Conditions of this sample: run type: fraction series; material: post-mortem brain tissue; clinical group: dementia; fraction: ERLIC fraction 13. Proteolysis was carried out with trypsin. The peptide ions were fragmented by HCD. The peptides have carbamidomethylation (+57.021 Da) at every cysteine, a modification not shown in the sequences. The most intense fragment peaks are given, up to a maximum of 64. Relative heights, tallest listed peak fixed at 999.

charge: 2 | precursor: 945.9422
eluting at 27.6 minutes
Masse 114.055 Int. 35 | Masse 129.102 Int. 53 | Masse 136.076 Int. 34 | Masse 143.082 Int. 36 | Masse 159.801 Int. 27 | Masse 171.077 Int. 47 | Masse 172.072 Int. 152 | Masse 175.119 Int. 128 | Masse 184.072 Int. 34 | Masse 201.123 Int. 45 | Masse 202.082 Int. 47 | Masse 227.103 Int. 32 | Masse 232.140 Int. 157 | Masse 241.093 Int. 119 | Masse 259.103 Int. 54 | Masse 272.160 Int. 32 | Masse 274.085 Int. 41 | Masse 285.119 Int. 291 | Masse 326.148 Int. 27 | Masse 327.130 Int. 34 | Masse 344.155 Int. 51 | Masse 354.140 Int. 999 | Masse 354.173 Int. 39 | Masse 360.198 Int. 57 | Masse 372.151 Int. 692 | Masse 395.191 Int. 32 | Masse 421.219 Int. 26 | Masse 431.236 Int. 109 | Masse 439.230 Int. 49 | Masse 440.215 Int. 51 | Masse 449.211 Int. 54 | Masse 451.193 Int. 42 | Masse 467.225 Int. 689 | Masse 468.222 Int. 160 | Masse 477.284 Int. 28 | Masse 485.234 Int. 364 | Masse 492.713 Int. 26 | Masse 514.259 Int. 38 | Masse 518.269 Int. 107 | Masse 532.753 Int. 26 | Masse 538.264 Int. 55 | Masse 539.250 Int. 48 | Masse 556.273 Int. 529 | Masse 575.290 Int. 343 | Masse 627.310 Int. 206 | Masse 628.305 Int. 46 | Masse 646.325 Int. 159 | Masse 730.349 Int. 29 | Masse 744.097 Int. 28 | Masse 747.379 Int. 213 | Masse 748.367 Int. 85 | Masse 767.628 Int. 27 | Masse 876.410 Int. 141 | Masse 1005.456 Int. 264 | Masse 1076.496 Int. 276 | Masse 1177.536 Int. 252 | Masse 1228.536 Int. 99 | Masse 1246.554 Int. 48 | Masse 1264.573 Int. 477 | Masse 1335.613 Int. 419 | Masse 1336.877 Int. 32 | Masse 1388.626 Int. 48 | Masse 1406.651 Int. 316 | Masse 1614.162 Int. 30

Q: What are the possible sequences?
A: [+42.0106]-AGNSLAASTAEETAGSAQGR, probability 0.99

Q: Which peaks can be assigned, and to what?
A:
mz,ion
175.12,y1+
232.14,y2+
360.20,y3+
431.24,y4+
518.27,y5+
575.29,y6+
646.33,y7+
747.38,y8+
876.41,y9+
1005.46,y10+
1076.50,y11+
1177.54,y12+
1264.57,y13+
1335.61,y14+
1406.65,y15+
114.06,b1+
171.08,b2+
285.12,b3+
372.15,b4+
485.23,b5+
556.27,b6+
627.31,b7+
730.35,y8-NH3+
1246.55,y13-H2O+
1388.63,y15-H2O+
354.14,b4-H2O+
467.23,b5-H2O+
538.26,b6-H2O+
539.25,b6-NH3+
1228.54,b13-NH3+
143.08,a2+
344.16,a4+
172.07,internal GN
184.07,internal NS-H2O
201.12,internal SL
202.08,internal NS
241.09,internal GNS-H2O
259.10,internal GNS
272.16,internal SLA

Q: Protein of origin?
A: Laminin subunit beta-2 (LAMB2, P55268), residues 1675 to 1694.

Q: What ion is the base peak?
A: m/z 354.140 is b4-H2O+: the first 4 residues (AGNS), charge 1+ after loss of water.

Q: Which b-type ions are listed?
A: b1, b2, b3, b4, b5, b6 and b7.

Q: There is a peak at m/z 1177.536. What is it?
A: Assignment for m/z 1177.536: y12+, i.e. the last 12 residues (TAEETAGSAQGR), charge 1+.